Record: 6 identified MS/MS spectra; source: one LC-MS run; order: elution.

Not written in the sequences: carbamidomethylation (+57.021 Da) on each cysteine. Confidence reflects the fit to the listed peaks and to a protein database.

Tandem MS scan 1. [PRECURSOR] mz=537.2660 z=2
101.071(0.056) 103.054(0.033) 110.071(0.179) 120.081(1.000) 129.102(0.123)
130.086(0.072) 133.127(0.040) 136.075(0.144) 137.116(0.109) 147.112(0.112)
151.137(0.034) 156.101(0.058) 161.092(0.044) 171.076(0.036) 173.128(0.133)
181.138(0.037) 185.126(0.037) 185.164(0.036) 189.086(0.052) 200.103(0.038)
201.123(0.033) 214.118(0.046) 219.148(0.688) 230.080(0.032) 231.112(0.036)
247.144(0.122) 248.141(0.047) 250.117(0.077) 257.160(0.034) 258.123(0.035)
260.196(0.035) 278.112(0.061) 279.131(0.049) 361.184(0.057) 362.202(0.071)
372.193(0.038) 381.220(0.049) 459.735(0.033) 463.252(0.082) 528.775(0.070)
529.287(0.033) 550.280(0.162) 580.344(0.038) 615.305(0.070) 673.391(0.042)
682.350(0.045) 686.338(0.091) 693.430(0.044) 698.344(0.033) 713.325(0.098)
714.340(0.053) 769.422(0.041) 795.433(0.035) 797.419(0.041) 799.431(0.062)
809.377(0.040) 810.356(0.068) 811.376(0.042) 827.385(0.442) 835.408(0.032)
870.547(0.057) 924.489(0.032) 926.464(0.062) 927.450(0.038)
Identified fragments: 101.071 -> Imm-Q; 120.081 -> Imm-F; 129.102 -> y1-18; 130.086 -> y1-17; 136.075 -> Imm-Y; 147.112 -> y1; 161.092 -> int ST-28; 171.076 -> int ST-18; 189.086 -> int ST; 214.118 -> int VN; 219.148 -> a2; 247.144 -> b2; 250.117 -> int NY-28; 257.160 -> y2-18; 278.112 -> int NY; 361.184 -> b3; 362.202 -> y3; 463.252 -> y4; 550.280 -> y5; 809.377 -> y7-18; 810.356 -> y7-17; 827.385 -> y7; 926.464 -> y8
Possible peptides: {"FVNYSTSQK": "firm, 99%"}
Taxon: Homo sapiens | Order taken from the database: S7-Q8

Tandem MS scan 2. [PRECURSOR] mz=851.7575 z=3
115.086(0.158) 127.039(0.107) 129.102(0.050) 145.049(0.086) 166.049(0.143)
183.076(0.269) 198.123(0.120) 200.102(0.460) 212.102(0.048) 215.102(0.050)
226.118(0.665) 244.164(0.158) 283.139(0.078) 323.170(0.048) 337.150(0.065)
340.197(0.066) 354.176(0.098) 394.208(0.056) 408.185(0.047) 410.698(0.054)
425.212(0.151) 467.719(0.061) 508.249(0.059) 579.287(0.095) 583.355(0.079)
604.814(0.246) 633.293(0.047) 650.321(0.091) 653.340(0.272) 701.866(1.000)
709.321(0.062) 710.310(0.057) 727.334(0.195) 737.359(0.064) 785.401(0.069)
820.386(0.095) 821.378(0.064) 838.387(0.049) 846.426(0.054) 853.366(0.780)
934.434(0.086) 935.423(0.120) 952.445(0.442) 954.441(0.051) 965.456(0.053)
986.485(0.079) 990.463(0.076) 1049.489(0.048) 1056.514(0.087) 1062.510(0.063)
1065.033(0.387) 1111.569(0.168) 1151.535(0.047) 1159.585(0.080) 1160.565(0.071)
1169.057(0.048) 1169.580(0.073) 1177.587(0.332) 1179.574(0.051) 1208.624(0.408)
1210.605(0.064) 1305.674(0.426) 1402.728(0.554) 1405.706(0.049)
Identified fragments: 129.102 -> y1-18; 183.076 -> b2-17; 198.123 -> int QP-28; 200.102 -> b2; 212.102 -> int NP; 226.118 -> int QP; 244.164 -> y2; 283.139 -> int PAN; 323.170 -> int PQP; 340.197 -> int PNK; 354.176 -> int QPQ; 394.208 -> int PQPA; 408.185 -> b4-17; 425.212 -> b4; 508.249 -> int PQPAN; 579.287 -> int PQPANA; 583.355 -> y5; 604.814 -> y11^2; 653.340 -> y12^2; 701.866 -> y13^2; 1056.514 -> y21-17^2; 1065.033 -> y21^2; 1111.569 -> y10; 1151.535 -> b12; 1177.587 -> y23^2; 1208.624 -> y11; 1305.674 -> y12; 1402.728 -> y13
Possible peptides: {"AQPQPANAASTNPPPPETSNPNKPK": "good, 90%"}
Taxon: Homo sapiens | Order taken from the database: A1-Q2, P3-Q4, P5-N12, P16-N20, P21-K23, P24-K25

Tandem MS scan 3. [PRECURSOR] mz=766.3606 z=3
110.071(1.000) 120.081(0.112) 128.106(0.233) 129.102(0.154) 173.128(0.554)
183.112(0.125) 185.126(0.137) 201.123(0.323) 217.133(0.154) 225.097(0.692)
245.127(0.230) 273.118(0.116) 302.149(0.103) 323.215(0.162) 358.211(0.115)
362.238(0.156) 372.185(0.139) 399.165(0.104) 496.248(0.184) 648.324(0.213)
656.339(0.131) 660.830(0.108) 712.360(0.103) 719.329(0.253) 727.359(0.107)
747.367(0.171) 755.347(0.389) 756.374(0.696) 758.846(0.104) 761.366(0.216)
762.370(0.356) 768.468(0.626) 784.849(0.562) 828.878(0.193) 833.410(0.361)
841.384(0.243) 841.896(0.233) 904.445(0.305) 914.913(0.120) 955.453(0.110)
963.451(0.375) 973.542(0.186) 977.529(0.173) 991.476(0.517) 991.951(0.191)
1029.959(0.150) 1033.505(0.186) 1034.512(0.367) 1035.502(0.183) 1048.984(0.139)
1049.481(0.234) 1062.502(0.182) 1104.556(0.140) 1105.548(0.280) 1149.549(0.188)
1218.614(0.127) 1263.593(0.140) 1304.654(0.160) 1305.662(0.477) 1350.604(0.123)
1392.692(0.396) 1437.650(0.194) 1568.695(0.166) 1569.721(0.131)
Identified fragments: 120.081 -> Imm-F; 129.102 -> y1-18; 173.128 -> a2; 183.112 -> b2-18; 201.123 -> b2; 217.133 -> int PF-28; 245.127 -> int PF; 273.118 -> int TNG; 302.149 -> int GPF; 358.211 -> int PFI; 362.238 -> y3; 372.185 -> b4; 496.248 -> y10^2; 648.324 -> y6; 712.360 -> b7-17; 719.329 -> y15^2; 762.370 -> y7; 784.849 -> y16^2; 833.410 -> y8; 841.384 -> y17^2; 904.445 -> y9; 914.913 -> y18^2; 963.451 -> y19^2; 991.476 -> y10; 991.951 -> y20^2; 1034.512 -> b10; 1048.984 -> y21^2; 1049.481 -> y21^2 13C; 1062.502 -> y11; 1149.549 -> y12; 1263.593 -> y13; 1350.604 -> y14; 1437.650 -> y15; 1568.695 -> y16
Possible peptides: {"VTNGPFIMSSNSASAANGNDSKK": "firm, 99%"}
Taxon: Homo sapiens | Order taken from the database: V1-T2, G18-D20, S21-K23

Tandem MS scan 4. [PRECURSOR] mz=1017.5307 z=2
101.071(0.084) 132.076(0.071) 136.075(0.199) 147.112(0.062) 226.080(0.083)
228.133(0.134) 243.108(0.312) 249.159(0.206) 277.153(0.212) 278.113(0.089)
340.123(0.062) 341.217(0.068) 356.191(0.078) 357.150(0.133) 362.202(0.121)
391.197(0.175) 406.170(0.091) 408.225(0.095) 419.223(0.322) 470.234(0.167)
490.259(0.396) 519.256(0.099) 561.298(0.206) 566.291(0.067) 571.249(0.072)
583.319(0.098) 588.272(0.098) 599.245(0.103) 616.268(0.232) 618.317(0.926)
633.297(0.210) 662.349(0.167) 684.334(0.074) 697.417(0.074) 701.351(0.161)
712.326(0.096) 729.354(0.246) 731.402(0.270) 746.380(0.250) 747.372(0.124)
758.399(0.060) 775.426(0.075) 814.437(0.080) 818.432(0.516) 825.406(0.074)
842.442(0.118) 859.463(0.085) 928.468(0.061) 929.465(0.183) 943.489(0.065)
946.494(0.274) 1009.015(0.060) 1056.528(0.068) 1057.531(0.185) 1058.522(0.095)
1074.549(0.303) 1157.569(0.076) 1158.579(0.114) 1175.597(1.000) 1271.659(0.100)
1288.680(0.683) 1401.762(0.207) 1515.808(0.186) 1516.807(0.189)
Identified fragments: 101.071 -> Imm-Q; 136.075 -> Imm-Y; 147.112 -> y1; 228.133 -> int NL; 243.108 -> int NQ; 249.159 -> a2; 277.153 -> b2; 278.113 -> int YN; 341.217 -> int NLL; 356.191 -> int QNL; 357.150 -> int NQN; 362.202 -> y3; 391.197 -> b3; 406.170 -> int YNQ; 419.223 -> y4; 470.234 -> int NQNL; 490.259 -> y5; 519.256 -> b4; 561.298 -> y6; 616.268 -> b5-17; 618.317 -> y7; 633.297 -> b5; 729.354 -> b6-17; 731.402 -> y8; 746.380 -> b6; 758.399 -> y15^2; 818.432 -> y9; 842.442 -> b7-17; 859.463 -> b7; 929.465 -> y10-17; 943.489 -> b8-17; 946.494 -> y10; 1009.015 -> prec-17^2; 1057.531 -> y11-17; 1074.549 -> y11; 1158.579 -> y12-17; 1175.597 -> y12; 1271.659 -> y13-17; 1288.680 -> y13; 1401.762 -> y14; 1515.808 -> y15; 1516.807 -> y15 13C
Possible peptides: {"LYNQNLLTQQSIGAAGSQK": "firm, 99%"}
Taxon: Homo sapiens | Order taken from the database: L1-Y2, S17-Q18

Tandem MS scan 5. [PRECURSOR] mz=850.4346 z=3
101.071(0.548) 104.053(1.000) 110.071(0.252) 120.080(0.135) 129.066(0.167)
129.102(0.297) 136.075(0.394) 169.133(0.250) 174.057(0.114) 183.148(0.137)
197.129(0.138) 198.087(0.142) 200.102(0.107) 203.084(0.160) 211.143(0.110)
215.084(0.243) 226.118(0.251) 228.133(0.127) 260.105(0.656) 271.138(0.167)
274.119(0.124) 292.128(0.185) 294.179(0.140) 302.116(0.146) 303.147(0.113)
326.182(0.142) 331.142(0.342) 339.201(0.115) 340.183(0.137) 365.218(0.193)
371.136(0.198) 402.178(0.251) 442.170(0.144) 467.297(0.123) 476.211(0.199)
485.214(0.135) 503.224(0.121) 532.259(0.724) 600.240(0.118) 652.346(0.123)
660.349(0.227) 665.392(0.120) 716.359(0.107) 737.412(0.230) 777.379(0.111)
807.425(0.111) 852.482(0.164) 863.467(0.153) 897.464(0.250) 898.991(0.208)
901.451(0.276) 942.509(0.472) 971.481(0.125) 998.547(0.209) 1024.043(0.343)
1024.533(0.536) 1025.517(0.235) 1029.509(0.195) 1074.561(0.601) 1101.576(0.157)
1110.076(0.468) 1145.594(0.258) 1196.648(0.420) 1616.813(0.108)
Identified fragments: 101.071 -> a2; 104.053 -> Imm-M; 129.066 -> b2; 136.075 -> Imm-Y; 183.148 -> int PI-28; 203.084 -> int AM; 211.143 -> int PI; 226.118 -> int PQ; 228.133 -> int LN; 260.105 -> b3; 274.119 -> int AMA; 303.147 -> a4; 331.142 -> b4; 339.201 -> int PQL; 340.183 -> int PIE; 402.178 -> b5; 467.297 -> int PQLK; 485.214 -> b6-18; 503.224 -> b6; 532.259 -> y5; 660.349 -> y6; 665.392 -> int PTPQLK; 863.467 -> y16^2; 898.991 -> y17^2; 942.509 -> y18^2; 998.547 -> y9; 1024.043 -> y19^2; 1074.561 -> y20^2; 1101.576 -> y21-17^2; 1110.076 -> y21^2; 1145.594 -> y22^2; 1196.648 -> y11
Possible peptides: {"GAMAATYSALNSSKPTPQLKPIESS": "firm, 99%"}
Taxon: Homo sapiens | Order taken from the database: G1-A2, L10-K14, P15-T16, P17-L19, P21-S25

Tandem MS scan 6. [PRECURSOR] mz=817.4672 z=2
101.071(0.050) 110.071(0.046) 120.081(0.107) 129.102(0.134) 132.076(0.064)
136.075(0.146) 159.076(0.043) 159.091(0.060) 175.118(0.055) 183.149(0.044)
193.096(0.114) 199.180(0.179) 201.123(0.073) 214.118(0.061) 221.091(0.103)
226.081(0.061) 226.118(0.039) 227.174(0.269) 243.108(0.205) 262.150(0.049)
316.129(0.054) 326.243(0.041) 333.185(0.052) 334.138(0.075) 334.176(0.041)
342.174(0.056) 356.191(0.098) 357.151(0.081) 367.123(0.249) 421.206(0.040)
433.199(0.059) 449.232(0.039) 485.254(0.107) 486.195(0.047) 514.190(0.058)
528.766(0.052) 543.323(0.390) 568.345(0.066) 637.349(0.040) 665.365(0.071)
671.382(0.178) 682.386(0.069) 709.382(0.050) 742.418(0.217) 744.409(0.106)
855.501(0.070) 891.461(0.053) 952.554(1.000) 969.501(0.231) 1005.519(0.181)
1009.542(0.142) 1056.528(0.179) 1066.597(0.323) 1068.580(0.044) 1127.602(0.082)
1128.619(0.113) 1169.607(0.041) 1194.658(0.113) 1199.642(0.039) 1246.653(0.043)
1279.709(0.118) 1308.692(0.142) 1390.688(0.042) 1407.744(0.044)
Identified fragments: 101.071 -> Imm-Q; 159.076 -> int AS; 175.118 -> y1; 199.180 -> a2; 214.118 -> int VN; 226.118 -> int QP; 227.174 -> b2; 243.108 -> int NQ; 262.150 -> y2; 326.243 -> b3; 333.185 -> y3; 342.174 -> int VNQ; 357.151 -> int NQN; 543.323 -> y5; 568.345 -> b5; 665.365 -> b6-17; 671.382 -> y6; 682.386 -> b6; 742.418 -> y7; 855.501 -> y8; 952.554 -> y9; 1066.597 -> y10; 1194.658 -> y11; 1308.692 -> y12
Possible peptides: {"LLVNQNPIAQPLASR": "firm, 99%"}
Taxon: Homo sapiens | Order taken from the database: P11-L12

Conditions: Origin (species): Homo sapiens. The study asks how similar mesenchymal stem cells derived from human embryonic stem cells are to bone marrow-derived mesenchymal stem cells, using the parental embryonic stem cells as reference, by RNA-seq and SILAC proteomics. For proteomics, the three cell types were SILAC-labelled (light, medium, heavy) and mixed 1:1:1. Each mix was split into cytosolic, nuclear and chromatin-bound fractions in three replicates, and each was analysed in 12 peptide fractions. Sample details: material: cultured cells; method: SILAC triplex (light, medium, heavy), Q Exactive HCD DDA; mixed cell types: embryonic stem cells, embryonic stem cell-derived MSC, bone marrow-derived MSC; extract: chromatin-bound protein fraction; fraction: 12. Precursor fragmentation: HCD.